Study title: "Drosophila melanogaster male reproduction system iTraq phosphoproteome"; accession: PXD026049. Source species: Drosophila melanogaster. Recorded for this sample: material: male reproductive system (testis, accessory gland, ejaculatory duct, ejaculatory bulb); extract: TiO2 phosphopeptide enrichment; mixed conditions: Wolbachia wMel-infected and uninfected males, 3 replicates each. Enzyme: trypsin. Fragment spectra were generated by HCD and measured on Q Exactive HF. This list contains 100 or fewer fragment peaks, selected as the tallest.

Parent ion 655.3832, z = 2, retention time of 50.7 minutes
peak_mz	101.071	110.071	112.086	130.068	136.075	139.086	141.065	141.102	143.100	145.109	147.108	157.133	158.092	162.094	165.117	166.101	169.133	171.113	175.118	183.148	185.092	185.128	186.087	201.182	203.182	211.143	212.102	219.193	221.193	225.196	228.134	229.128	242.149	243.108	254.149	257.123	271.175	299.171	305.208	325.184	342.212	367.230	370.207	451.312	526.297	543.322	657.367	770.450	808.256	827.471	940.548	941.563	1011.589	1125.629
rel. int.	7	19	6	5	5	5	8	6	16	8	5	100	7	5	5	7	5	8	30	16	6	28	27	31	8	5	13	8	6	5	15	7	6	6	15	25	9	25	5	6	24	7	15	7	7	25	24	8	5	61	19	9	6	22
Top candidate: ALGGALGINPSLAR (confidence 99%)
PTMs: none; Calculated mass: 1308.7514 Da; Precursor error: +0.4 ppm; Bond coverage: 9 of 13; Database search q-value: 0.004; Order not shown by the fragments: A1-L2, P10-A13
Assignments: 157.13 a2+, 827.47 y8+, 175.12 y1+, 185.13 b2+, 186.09 GGA internal, 299.17 b4+, 543.32 y5+, 342.21 y3-NH3+, 657.37 y6+, 1125.63 y12+, 940.55 y9+, 370.21 b5+, 228.13 IN internal, 212.10 NP internal, 271.18 a4+, 171.11 LG internal, 770.45 y7+, 158.09 y1-NH3+, 229.13 y2-NH3+, 526.30 y5-NH3+, 1011.59 y10+, 112.09 imm R-NH3, 325.18 INP internal, 242.15 b3+, 185.09 PS internal